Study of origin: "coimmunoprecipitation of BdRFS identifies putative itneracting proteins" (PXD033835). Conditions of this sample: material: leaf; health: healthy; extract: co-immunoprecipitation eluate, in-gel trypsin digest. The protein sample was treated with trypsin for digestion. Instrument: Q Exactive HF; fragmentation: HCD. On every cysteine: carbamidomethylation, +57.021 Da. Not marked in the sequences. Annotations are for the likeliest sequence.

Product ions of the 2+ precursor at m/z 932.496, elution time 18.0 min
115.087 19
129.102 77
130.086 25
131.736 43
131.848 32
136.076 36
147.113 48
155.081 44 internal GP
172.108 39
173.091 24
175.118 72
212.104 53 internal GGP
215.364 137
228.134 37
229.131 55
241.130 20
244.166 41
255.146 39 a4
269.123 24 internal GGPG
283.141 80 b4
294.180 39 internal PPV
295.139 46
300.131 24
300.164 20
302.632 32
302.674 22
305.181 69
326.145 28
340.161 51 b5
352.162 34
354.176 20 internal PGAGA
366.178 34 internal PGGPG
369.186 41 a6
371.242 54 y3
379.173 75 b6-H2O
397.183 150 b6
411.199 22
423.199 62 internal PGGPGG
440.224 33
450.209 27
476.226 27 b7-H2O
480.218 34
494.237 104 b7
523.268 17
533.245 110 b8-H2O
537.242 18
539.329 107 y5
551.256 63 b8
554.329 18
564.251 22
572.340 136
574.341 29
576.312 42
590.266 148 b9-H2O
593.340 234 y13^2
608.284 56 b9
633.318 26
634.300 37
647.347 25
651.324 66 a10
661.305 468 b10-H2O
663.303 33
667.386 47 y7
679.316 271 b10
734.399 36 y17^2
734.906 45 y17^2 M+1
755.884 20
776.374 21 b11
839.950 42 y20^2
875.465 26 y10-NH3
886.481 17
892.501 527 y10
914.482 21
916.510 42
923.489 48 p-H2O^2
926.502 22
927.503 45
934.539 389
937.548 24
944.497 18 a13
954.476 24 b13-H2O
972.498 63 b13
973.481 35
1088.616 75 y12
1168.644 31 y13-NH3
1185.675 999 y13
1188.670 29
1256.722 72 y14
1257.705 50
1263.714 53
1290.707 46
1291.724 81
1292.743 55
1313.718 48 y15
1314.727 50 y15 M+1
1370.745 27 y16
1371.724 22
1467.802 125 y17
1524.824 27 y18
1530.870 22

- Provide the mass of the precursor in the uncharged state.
  1862.977 Da, found by subtracting 1.00728 from the m/z and multiplying the difference by 2.

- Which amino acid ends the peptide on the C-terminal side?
  That is valine (V).

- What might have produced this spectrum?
  AGGPGGPGGAPPVPGAGAPAPRV [99%]
Another precursor seems to contribute: LSGGQVVREPGPLPGIGTK (2+, m/z 931.53): y1 147.113, y3 305.181, y6 572.340, b9 926.502, b13 1290.707